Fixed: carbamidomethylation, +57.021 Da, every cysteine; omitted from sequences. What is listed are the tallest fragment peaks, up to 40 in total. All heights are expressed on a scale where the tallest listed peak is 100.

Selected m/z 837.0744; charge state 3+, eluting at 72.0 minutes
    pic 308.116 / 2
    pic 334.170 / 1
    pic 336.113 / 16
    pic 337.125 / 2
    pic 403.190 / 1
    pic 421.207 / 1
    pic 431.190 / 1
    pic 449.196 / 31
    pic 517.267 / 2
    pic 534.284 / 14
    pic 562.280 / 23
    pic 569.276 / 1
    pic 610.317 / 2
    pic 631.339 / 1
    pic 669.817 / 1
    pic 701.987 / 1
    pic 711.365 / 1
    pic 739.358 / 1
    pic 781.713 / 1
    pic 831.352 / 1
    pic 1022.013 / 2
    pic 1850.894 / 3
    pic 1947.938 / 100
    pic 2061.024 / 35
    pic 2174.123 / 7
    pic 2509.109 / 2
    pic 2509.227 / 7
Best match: DGYLLPINDAVEPYKDDVVMSR
Estimated confidence: toss-up, 60%
Alternative assignments: none of these, toss-up, 40%
Precursor neutral mass: 2508.201 Da
Matched peaks:
* 669.817 = y11²⁺
* 1850.894 = y16
* 1947.938 = y17
* 2061.024 = y18
* 2174.123 = y19
* 336.113 = b3
* 449.196 = b4
* 562.280 = b5
* 1022.013 = y18-H2O²⁺
* 431.190 = b4-H2O
* 421.207 = a4
* 2509.227 = parent
* 610.317 = internal PINDAV

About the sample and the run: Enzyme: trypsin.